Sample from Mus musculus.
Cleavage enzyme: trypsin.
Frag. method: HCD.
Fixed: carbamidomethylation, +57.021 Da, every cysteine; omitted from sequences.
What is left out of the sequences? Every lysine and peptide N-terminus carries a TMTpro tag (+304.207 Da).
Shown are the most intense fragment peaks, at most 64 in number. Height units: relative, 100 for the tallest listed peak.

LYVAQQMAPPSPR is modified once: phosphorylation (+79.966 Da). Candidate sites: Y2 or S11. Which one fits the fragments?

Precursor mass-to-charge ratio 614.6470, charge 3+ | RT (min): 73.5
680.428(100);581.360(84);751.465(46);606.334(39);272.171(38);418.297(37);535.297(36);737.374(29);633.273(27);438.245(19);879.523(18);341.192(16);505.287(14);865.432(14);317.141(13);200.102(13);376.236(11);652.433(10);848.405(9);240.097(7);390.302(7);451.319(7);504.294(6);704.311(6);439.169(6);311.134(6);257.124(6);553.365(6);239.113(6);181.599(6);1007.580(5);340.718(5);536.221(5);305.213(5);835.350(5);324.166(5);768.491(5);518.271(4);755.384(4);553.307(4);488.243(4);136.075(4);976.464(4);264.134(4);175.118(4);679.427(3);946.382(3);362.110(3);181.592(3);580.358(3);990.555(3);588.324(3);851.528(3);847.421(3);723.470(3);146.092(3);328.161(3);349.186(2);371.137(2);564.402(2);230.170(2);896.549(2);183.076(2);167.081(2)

The answer is S11, corresponding to LYVAQQMAPPS[Phospho]PR. ion(s): b2+ at 581.360, b3+ at 680.428 and b4+ at 751.465 | fits: S11 | does not fit: Y2.

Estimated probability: 99%
Explained peaks: 680.428 (b3+); 581.360 (b2+); 751.465 (b4+); 606.334 (y6-H3PO4+); 272.171 (y2+); 418.297 (b1+); 535.297 (y5-H3PO4+); 737.374 (y7-H3PO4+); 633.273 (y5+); 438.245 (y4-H3PO4+); 879.523 (b5+); 341.192 (y3-H3PO4+); 865.432 (y8-H3PO4+); 317.141 (y5++); 200.102 (internal-AQ); 652.433 (a3+); 390.302 (a1+); 704.311 (y6+); 439.169 (y3+); 257.124 (internal-QQ); 553.365 (a2+); 1007.580 (b6+); 536.221 (y4+); 305.213 (intact tag); 835.350 (y7+); 136.075 (Y immonium); 175.118 (y1+); 946.382 (y8-NH3+); 362.110 (internal-PPS[Phospho]); 990.555 (b6-NH3+); 851.528 (a5+); 723.470 (a4+); 328.161 (internal-AQQ)